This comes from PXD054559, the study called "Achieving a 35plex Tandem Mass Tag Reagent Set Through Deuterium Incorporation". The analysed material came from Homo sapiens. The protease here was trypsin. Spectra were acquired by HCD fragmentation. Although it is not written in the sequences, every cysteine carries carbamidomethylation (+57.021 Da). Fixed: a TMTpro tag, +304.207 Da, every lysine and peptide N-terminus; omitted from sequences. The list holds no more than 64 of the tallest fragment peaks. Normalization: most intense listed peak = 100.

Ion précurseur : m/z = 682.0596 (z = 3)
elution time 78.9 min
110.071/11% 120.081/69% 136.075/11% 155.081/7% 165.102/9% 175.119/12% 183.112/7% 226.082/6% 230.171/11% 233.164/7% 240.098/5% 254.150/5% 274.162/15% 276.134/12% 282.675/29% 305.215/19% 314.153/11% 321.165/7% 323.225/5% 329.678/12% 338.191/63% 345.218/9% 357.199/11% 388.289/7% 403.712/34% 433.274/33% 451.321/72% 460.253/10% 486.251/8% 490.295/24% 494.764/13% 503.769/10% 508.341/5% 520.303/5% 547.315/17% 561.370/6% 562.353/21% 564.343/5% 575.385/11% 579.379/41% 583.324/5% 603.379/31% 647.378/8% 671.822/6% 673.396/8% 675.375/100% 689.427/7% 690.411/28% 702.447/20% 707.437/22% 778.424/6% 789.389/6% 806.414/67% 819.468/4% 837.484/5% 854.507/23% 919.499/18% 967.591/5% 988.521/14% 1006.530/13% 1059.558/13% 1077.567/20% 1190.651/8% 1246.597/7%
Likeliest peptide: QNQMLSALFQQK (fairly high, 90%)
Modified residues: only the fixed ones
Calculated mass: 2043.1432 Da
Matched intensity: 59%
Species: Homo sapiens
Observed mass: 2043.157 Da
Order taken from the database: none
Peak labels: y1+ (451.321), y2+ (579.379), y3+ (707.437), y4+ (854.507), y5+ (967.591), b1+ (433.274), b2+ (547.315), b3+ (675.375), b4+ (806.414), b5+ (919.499), b6+ (1006.530), b7+ (1077.567), b8+ (1190.651), y2-H2O+ (561.370), y2-NH3+ (562.353), y3-H2O+ (689.427), y3-NH3+ (690.411), y4-NH3+ (837.484), b4-NH3+ (789.389), b6-H2O+ (988.521), b7-H2O+ (1059.558), a3+ (647.378), a4+ (778.424), internal FQ (276.134), internal ALFQ (460.253), Imm-F (120.081), whole tag (305.215)